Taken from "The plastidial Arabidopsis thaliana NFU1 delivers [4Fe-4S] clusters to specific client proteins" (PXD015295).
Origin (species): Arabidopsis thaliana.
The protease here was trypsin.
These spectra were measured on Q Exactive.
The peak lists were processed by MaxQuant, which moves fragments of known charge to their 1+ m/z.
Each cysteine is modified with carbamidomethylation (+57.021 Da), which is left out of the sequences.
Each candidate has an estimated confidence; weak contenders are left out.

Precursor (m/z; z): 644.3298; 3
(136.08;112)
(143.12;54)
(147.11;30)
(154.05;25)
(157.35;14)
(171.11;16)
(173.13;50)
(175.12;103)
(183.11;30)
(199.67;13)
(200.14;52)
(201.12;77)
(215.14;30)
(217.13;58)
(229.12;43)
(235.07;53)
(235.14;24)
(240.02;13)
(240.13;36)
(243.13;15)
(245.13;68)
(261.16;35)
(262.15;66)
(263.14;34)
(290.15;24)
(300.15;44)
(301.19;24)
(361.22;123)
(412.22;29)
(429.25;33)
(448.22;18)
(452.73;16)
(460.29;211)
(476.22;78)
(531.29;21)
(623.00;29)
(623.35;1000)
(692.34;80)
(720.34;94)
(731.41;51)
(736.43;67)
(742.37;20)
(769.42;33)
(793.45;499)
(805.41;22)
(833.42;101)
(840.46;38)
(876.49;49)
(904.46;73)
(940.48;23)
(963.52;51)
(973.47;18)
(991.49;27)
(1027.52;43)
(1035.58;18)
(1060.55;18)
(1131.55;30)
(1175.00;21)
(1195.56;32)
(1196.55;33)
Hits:
1) AKEM[+15.9949]PFIASM[+15.9949]GIYVVSR	firm, 99%
Elemental formula: C86H139N21O25S2
Theoretical neutral mass: 1929.9692 Da
Precursor mass error: -0.9 ppm
Matched intensity: 82%
Order not shown by the fragments: A1-K2, E3-M4, P5-F6
Identified fragments:
* 175.12 = y1
* 262.15 = y2
* 361.22 = y3
* 460.29 = y4
* 623.35 = y5
* 736.43 = y6
* 793.45 = y7
* 940.48 = y8
* 1027.52 = y9
* 200.14 = b2
* 476.22 = b4
* 720.34 = b6
* 833.42 = b7
* 904.46 = b8
* 452.73 = b8(2+)
* 991.49 = b9
* 245.13 = y2-17
* 876.49 = y8-64
* 963.52 = y9-64
* 183.11 = b2-17
* 412.22 = b4-64
* 769.42 = b7-64
* 840.46 = b8-64
* 973.47 = b9-18
* 1131.55 = b11-64
* 301.19 = a3
* 692.34 = a6
* 623.00 = precursor-64(3+)
* 143.12 = internal GI-28
* 171.11 = internal GI
* 235.07 = internal SM[+15.9949]
* 235.14 = internal YV-28
* 261.16 = internal FI
* 263.14 = internal YV
* 429.25 = internal PFIA
* 136.08 = Y immonium